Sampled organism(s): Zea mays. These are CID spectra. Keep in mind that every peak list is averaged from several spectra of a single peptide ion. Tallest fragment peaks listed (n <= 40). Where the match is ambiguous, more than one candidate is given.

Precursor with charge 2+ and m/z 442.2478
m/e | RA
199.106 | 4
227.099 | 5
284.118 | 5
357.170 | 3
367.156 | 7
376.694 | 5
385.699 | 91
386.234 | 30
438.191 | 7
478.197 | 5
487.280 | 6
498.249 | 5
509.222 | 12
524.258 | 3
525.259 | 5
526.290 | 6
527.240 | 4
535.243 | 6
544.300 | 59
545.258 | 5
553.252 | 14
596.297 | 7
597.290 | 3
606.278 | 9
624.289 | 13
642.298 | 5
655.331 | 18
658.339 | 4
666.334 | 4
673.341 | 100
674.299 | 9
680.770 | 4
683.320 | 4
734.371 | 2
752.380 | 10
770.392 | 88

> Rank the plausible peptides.
IPEGTPAAK 99%

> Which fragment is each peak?
internal TP: 199.106
internal PE: 227.099
internal PEG: 284.118
y8-18^2: 376.694
y8^2: 385.699
y4: 386.234
y5: 487.280
b5: 498.249
y6-18: 526.290
y6: 544.300
internal PEGTPA: 553.252
y7-18: 655.331
b7: 666.334
y7: 673.341
y8-18: 752.380
y8: 770.392

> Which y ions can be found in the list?
y4, y5, y6, y7 and y8.

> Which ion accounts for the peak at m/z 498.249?
The ion at m/z 498.249 is b5, corresponding to the first 5 residues (IPEGT), charge 1+.